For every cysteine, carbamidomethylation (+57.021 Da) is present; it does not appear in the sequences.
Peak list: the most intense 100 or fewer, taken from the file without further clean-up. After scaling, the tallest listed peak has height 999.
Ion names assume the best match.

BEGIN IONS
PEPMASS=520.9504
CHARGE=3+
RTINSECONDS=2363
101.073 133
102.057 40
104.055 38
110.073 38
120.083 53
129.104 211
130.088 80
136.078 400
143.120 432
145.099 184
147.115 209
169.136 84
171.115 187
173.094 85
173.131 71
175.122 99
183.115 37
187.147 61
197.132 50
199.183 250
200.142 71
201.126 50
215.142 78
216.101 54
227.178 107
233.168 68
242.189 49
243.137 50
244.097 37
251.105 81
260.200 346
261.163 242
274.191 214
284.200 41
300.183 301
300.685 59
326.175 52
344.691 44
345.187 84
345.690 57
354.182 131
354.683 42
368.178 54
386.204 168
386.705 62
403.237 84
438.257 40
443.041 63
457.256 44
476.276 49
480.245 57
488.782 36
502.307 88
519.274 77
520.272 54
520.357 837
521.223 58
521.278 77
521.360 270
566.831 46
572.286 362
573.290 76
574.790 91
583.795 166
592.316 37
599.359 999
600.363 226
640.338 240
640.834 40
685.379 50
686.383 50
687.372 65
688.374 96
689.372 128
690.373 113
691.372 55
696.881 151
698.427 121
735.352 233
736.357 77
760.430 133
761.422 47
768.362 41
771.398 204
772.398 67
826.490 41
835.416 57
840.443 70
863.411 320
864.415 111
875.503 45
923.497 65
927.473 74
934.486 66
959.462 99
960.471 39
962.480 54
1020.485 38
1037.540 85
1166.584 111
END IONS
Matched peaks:
y1+ 175.122
y2+ 274.191
y3+ 403.237
y4+ 502.307
y5+ 599.359
y5++ 300.183
y6+ 698.427
y7+ 826.490
b5+ 457.256
b6+ 572.286
b7+ 735.352
b7++ 368.178
b8+ 863.411
b9+ 962.480
b2-NH3++ 120.083
a8+ 835.416
a9+ 934.486
internal PVE 326.175
Q immonium 101.073
E immonium 102.057
Y immonium 136.078
y5++ M+1 300.685
b6+ M+1 573.290
y5+ M+1 600.363
b7+ M+1 736.357
b8+ M+1 864.415
Candidate sequences:
1. RVGGSN(+0.98)YQVPVEVR (98%)
Modifications: deamidation on N6; Calculated mass: 1559.8056 Da; Precursor mass error: +15.2 ppm; Explained intensity: 35%; Observed mass: 1559.829 Da; Stretches of unproven order: R1-S5

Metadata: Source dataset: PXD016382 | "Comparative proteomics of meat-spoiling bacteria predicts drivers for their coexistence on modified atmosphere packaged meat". Recorded for this sample: material: bacterial cells; medium: meat simulation medium; time: exponential growth phase. Protein digestion was performed with trypsin. The mass spectrometer used was Q Exactive HF-X, with HCD as the fragmentation method.